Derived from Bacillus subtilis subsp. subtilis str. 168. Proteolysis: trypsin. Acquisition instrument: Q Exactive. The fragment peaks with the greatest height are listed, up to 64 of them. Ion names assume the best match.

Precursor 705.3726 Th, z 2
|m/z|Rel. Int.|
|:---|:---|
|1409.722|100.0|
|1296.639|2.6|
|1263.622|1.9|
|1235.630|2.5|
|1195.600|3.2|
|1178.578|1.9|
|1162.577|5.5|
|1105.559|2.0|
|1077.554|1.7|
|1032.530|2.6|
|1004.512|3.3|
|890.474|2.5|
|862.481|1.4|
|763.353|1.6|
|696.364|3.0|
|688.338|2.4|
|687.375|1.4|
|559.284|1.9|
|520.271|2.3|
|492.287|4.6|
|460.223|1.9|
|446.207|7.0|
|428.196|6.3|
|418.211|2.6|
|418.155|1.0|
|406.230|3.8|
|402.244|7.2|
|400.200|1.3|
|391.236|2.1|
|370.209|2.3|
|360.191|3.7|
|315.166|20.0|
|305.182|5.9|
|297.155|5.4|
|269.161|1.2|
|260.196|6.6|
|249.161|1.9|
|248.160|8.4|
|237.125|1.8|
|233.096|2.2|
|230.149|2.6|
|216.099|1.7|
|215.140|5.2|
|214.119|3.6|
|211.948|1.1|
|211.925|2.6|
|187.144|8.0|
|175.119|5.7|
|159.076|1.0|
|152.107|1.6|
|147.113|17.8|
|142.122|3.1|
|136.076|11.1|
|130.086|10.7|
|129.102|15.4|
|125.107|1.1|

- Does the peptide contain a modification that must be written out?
  Nope.

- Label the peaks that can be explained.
  147.113 [y1] | 248.160 [y2] | 305.182 [y3] | 406.230 [y4] | 520.271 [y5] | 763.353 [y7] | 1032.530 [y9] | 1195.600 [y10] | 1296.639 [y11] | 215.140 [b2] | 890.474 [b7] | 1004.512 [b8] | 1105.559 [b9] | 1162.577 [b10] | 1263.622 [b11] | 129.102 [y1-18] | 130.086 [y1-17] | 230.149 [y2-18] | 1178.578 [y10-17] | 360.191 [b3-18] | 187.144 [a2] | 862.481 [a7] | 1235.630 [a11] | 696.364 [p-18^2] | 136.076 [imm. Y]

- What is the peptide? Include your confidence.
  * LTYIRNENTGTK - 99%

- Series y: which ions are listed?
  y1, y2, y3, y4, y5, y7, y9, y10 and y11.

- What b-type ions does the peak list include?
  b2, b7, b8, b9, b10 and b11.

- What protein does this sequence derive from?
  Uracil phosphoribosyltransferase (upp, P39149), residues 16 to 27.

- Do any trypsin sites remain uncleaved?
  1 (after R5).